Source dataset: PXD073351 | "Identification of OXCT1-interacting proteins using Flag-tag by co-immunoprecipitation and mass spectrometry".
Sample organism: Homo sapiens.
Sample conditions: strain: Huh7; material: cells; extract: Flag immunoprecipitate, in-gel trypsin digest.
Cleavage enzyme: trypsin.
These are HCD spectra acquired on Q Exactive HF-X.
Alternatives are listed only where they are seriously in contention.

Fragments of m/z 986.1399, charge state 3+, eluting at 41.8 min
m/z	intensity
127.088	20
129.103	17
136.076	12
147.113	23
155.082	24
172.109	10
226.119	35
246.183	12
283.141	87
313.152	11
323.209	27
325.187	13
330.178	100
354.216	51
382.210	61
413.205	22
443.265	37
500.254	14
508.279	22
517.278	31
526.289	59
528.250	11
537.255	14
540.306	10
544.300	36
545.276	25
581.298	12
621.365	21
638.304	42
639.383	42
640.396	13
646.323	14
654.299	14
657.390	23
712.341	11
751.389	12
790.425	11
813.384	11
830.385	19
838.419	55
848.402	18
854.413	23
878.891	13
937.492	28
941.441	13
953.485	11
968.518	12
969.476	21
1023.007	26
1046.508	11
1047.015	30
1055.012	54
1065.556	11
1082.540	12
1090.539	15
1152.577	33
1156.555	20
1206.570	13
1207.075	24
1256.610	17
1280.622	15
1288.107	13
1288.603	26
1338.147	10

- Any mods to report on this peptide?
  Yes, report oxidation on M14 and carbamidomethylation on C23.

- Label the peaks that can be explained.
  y1 +K = 147.113, y2 +V = 246.183, y4 +C[+57.0215]M = 537.255, y5 +T = 638.304, y6 +I = 751.389, y7 +S = 838.419, y8 +V = 937.492, y9 +Q = 1065.556, y10 +S = 1152.577, y18++ = 1055.012, y19++ +A = 1090.539, y21++ +TM = 1206.570, y22++ +Y = 1288.107, b2 +GP = 155.082, b3 +Q = 283.141, b4 +V = 382.210, b5 +Y = 545.276, b6 +T = 646.323, b8 +MA = 848.402, y1-H2O = 129.103, y18-CH4SO++ = 1023.007, y18-NH3++ = 1046.508, b5-NH3 = 528.250, b8-H2O = 830.385, a2 = 127.088, a4 = 354.216, a5 = 517.278, internal-PQ = 226.119, internal-PPK = 323.209, internal-PQV = 325.187, internal-PPKEE = 581.298, imm(Y) = 136.076, y21++ isotope = 1207.075, y22++ isotope = 1288.603

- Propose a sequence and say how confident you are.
  GPQVYTMAPPKEEM[+15.9949]TQSQVSITC[+57.0215]MVK
Confidence: confident, 99%